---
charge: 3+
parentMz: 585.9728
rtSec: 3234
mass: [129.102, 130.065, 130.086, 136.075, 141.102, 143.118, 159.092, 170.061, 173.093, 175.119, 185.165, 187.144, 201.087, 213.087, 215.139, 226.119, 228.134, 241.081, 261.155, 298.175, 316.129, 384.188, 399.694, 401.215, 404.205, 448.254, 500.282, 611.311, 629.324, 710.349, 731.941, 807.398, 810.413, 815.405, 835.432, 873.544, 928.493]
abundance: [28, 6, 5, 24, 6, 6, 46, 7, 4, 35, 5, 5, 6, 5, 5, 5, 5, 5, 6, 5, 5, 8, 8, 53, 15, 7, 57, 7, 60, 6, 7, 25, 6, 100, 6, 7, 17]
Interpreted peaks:
m/z 159.092: immonium W
m/z 175.119: y1
m/z 187.144: int TI-28
m/z 215.139: int TI
m/z 228.134: int LN
m/z 241.081: b2-17
m/z 316.129: int WE
m/z 384.188: y3-17
m/z 399.694: y6-17^2
m/z 401.215: y3
m/z 500.282: y4
m/z 611.311: y5-18
m/z 629.324: y5
m/z 710.349: b5-17
m/z 810.413: b6-18
m/z 815.405: y6
m/z 928.493: y7
Rank 1: QELNK(+114.04)TIWEVPER - 0.99
Precursor error: +0.8 ppm
Intensity explained: 70%
Bonds covered: 6 of 12
From protein: Mitogen-activated protein kinase 14 (Mapk14, P47811)
Measured neutral mass: 1754.897 Da

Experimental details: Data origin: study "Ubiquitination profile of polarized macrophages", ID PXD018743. Origin (species): Mus musculus. Sample details: material: macrophages; treatment: vehicle (PBS); extract: K-ε-GG ubiquitin remnant peptide enrichment. Proteolysis was carried out with trypsin. For these measurements the instrument was Q Exactive and fragmentation was done by HCD.